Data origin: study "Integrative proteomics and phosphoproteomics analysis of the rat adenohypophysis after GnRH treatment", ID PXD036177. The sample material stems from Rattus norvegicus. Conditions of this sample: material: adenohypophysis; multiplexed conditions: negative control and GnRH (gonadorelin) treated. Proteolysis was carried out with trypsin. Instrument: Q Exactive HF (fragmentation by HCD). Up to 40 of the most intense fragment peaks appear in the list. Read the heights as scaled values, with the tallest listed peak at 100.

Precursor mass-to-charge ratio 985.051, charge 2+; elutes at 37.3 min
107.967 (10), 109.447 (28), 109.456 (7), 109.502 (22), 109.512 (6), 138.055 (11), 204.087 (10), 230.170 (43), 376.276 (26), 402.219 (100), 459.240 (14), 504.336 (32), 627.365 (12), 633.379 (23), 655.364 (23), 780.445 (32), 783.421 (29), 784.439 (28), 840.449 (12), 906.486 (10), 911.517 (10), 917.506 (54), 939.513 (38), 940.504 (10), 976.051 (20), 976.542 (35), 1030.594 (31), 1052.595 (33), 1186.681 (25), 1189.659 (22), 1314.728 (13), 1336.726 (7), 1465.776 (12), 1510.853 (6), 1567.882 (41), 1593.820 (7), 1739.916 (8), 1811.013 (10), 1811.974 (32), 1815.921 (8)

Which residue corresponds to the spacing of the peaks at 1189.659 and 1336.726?
gap=147.067; residue=phenylalanine (F); residue mass=147.068

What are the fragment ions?
376.276,y1
504.336,y2
633.379,y3
780.445,y4
917.506,y5
1030.594,y6
1186.681,y8
1314.728,y9
1510.853,y11
1567.882,y12
784.439,y12 2+
402.219,b2
459.240,b3
655.364,b5
783.421,b6
840.449,b7
939.513,b8
1052.595,b9
1189.659,b10
1336.726,b11
1465.776,b12
1593.820,b13
627.365,a5
911.517,a8
976.051,prec-H2O 2+
976.542,prec-NH3 2+
230.170,intact tag

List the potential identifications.
[+229.1629]-GDGPVQGVIHFEQK[+229.1629], probability 99%

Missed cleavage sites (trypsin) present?
The peptide contains none.

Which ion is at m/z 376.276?
At m/z 376.276: y1, corresponding to the last residue (K), charge 1+.

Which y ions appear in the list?
y1, y2, y3, y4, y5, y6, y8, y9, y11 and y12.

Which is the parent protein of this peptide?
Superoxide dismutase [Cu-Zn] (Sod1, P07632), residues 11 to 24 (other genes whose proteins hold it: 1).